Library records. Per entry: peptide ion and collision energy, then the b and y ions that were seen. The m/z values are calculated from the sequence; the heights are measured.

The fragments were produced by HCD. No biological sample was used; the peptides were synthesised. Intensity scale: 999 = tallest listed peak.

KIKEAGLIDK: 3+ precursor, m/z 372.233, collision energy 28
147.1128 = 848 (y1)
188.1155 = 56 (y3^2)
242.1863 = 149 (b2)
244.6576 = 105 (y4^2)
250.1656 = 31 (b4^2)
262.1397 = 999 (y2)
273.1683 = 30 (y5^2)
285.6841 = 30 (b5^2)
314.1949 = 27 (b6^2)
370.2813 = 40 (b3)
370.7369 = 35 (b7^2)
375.2238 = 969 (y3)
427.2789 = 18 (b8^2)
437.2556 = 407 (y8^2)
484.7924 = 118 (b9^2)
488.3079 = 208 (y4)
493.7977 = 376 (y9^2)
545.3293 = 621 (y5)
570.3610 = 45 (b5)
616.3665 = 319 (y6)
627.3824 = 119 (b6)
740.4665 = 252 (b7)
745.4091 = 494 (y7)
873.5040 = 122 (y8)

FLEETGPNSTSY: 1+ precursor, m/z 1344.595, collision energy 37
182.0812 = 154 (y1)
261.1598 = 999 (b2)
390.2024 = 363 (b3)
519.2449 = 108 (b4)
571.2358 = 37 (y5)
668.2886 = 262 (y6)
677.3141 = 22 (b6)
725.3101 = 81 (y7)
826.3577 = 23 (y8)

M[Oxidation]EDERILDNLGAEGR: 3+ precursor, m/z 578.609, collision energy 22
175.1190 = 9 (y1)
181.0951 = 2 (y3^2)
216.6137 = 6 (y4^2)
232.1404 = 60 (y2)
277.0853 = 63 (b2)
301.6665 = 44 (y6^2)
339.1316 = 17 (b5^2)
358.6879 = 28 (y7^2)
361.1830 = 68 (y3)
392.1122 = 21 (b3)
395.6736 = 74 (b6^2)
416.2014 = 10 (y8^2)
432.2201 = 113 (y4)
452.2157 = 87 (b7^2)
472.7434 = 10 (y9^2)
489.2416 = 999 (y5)
509.7291 = 148 (b8^2)
521.1548 = 6 (b4)
529.2855 = 2 (y10^2)
566.7506 = 559 (b9^2)
602.3256 = 91 (y6)
607.3360 = 23 (y11^2)
623.2926 = 249 (b10^2)
651.8033 = 45 (b11^2)
671.8573 = 67 (y12^2)
677.2559 = 11 (b5)
687.3219 = 15 (b12^2)
716.3686 = 57 (y7)
729.3708 = 197 (y13^2)
751.8432 = 7 (b13^2)
790.3400 = 40 (b6)
793.8921 = 51 (y14^2)
831.3955 = 66 (y8)
903.4241 = 25 (b7)
944.4796 = 10 (y9)
1018.4510 = 32 (b8)
1132.4939 = 79 (b9)
1245.5780 = 3 (b10)
1302.5995 = 2 (b11)

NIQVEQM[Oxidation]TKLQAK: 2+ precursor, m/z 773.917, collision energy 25
147.1128 = 120 (y1)
218.1499 = 240 (y2)
228.1343 = 263 (b2)
346.2085 = 169 (y3)
356.1928 = 506 (b3)
455.2613 = 213 (b4)
459.2926 = 236 (y4)
584.3038 = 103 (b5)
587.3875 = 87 (y5)
596.3237 = 44 (y10^2)
660.3530 = 999 (y11^2)
665.3452 = 54 (b11^2)
688.4352 = 96 (y6)
700.8638 = 94 (b12^2)
712.3624 = 81 (b6)
716.8951 = 148 (y12^2)
835.4706 = 154 (y7)
859.3978 = 46 (b7)
963.5292 = 271 (y8)
1088.5405 = 47 (b9)
1092.5718 = 472 (y9)
1191.6401 = 415 (y10)
1201.6245 = 144 (b10)
1319.6987 = 263 (y11)
1329.6831 = 150 (b11)
1400.7202 = 39 (b12)

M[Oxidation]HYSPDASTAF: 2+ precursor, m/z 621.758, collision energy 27
166.0863 = 850 (y1)
237.1234 = 673 (y2)
285.1016 = 188 (b2)
338.1711 = 69 (y3)
374.1420 = 188 (b6^2)
409.6605 = 999 (b7^2)
425.2031 = 30 (y4)
448.1649 = 170 (b3)
453.1765 = 145 (b8^2)
503.7004 = 45 (b9^2)
535.1970 = 389 (b4)
747.2767 = 723 (b6)
818.3138 = 806 (b7)
905.3458 = 329 (b8)
1006.3935 = 255 (b9)
1077.4305 = 218 (b10)

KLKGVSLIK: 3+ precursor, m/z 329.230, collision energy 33
147.1128 = 999 (y1)
187.1441 = 25 (y3^2)
242.1863 = 371 (b2)
260.1969 = 663 (y2)
370.2813 = 506 (b3)
372.7525 = 79 (y7^2)
373.2809 = 125 (y3)
427.3027 = 33 (b4)
460.3130 = 374 (y4)
526.3712 = 34 (b5)
613.4032 = 47 (b6)
616.4028 = 294 (y6)
726.4872 = 59 (b7)
744.4978 = 99 (y7)

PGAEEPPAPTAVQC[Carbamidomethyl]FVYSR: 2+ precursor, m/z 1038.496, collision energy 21
155.0815 = 16 (b2)
175.1190 = 36 (y1)
226.1186 = 28 (b3)
262.1510 = 39 (y2)
355.1612 = 139 (b4)
425.2143 = 77 (y3)
484.2038 = 701 (b5)
524.2827 = 30 (y4)
581.2566 = 103 (b6)
749.3464 = 216 (b8)
796.8981 = 999 (y14^2)
831.3818 = 35 (y6)
861.4194 = 22 (y15^2)
959.4404 = 54 (y7)
961.4593 = 21 (y17^2)
1058.5088 = 53 (y8)
1117.5524 = 52 (b12)
1245.6110 = 23 (b13)
1327.6464 = 206 (y11)
1495.7362 = 75 (y13)
1592.7889 = 382 (y14)
1651.7784 = 24 (b16)

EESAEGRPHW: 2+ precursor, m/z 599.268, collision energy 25
205.0972 = 218 (y1)
259.0925 = 417 (b2)
342.1561 = 56 (y2)
346.1245 = 103 (b3)
417.1616 = 82 (b4)
439.2088 = 237 (y3)
470.2252 = 697 (y8^2)
497.2229 = 576 (b9^2)
534.7465 = 160 (y9^2)
546.2042 = 80 (b5)
652.3314 = 690 (y5)
759.3268 = 259 (b7)
781.3740 = 507 (y6)
852.4111 = 312 (y7)
939.4431 = 999 (y8)
993.4385 = 246 (b9)

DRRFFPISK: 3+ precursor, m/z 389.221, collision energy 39
147.1128 = 553 (y1)
214.6219 = 411 (b3^2)
222.6445 = 18 (y4^2)
234.1448 = 287 (y2)
272.1353 = 32 (b2)
288.1561 = 418 (b4^2)
296.1787 = 31 (y5^2)
347.2289 = 43 (y3)
361.6903 = 999 (b5^2)
410.2166 = 594 (b6^2)
428.2365 = 64 (b3)
444.2816 = 39 (y4)
466.7587 = 98 (b7^2)
575.3049 = 32 (b4)
722.3733 = 23 (b5)
819.4260 = 55 (b6)

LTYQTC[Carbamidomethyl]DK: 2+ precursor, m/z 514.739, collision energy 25
147.1128 = 202 (y1)
215.1390 = 341 (b2)
407.6736 = 247 (y6^2)
422.1704 = 54 (y3)
458.1975 = 60 (y7^2)
523.2181 = 271 (y4)
651.2767 = 248 (y5)
814.3400 = 999 (y6)
882.3662 = 19 (b7)
915.3876 = 357 (y7)

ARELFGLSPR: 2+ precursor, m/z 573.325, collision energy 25
175.1190 = 479 (y1)
228.1455 = 448 (b2)
272.1717 = 408 (y2)
357.1881 = 350 (b3)
359.2037 = 326 (y3)
470.2722 = 106 (b4)
529.3093 = 587 (y5)
617.3406 = 152 (b5)
676.3777 = 630 (y6)
787.4461 = 412 (b7)
789.4617 = 434 (y7)
874.4781 = 999 (b8)
918.5043 = 814 (y8)
971.5309 = 148 (b9)

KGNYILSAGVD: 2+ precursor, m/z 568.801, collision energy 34
134.0448 = 306 (y1)
186.1237 = 10 (b2)
233.1132 = 232 (y2)
288.6606 = 30 (b5^2)
290.1347 = 57 (y3)
300.1666 = 26 (b3)
345.2027 = 50 (b6^2)
361.1718 = 48 (y4)
388.7187 = 101 (b7^2)
424.2372 = 18 (b8^2)
452.7480 = 58 (b9^2)
463.2299 = 79 (b4)
561.2878 = 44 (y6)
576.3140 = 257 (b5)
689.3981 = 258 (b6)
776.4301 = 175 (b7)
847.4672 = 102 (b8)
904.4887 = 999 (b9)
1003.5571 = 53 (b10)

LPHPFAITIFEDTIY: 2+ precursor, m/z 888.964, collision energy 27
182.0812 = 247 (y1)
211.1441 = 22 (b2)
295.1652 = 611 (y2)
348.2030 = 320 (b3)
396.2129 = 45 (y3)
439.2502 = 87 (b8^2)
445.2558 = 12 (b4)
495.7922 = 167 (b9^2)
511.2399 = 24 (y4)
569.3264 = 240 (b10^2)
592.3242 = 50 (b5)
633.8477 = 346 (b11^2)
640.2825 = 14 (y5)
663.3613 = 280 (b6)
691.3611 = 501 (b12^2)
741.8850 = 999 (b13^2)
776.4454 = 359 (b7)
787.3509 = 22 (y6)
798.4271 = 79 (b14^2)
877.4930 = 254 (b8)
990.5771 = 596 (b9)
1137.6455 = 374 (b10)
1266.6881 = 187 (b11)
1381.7151 = 151 (b12)
1482.7627 = 253 (b13)
1595.8468 = 13 (b14)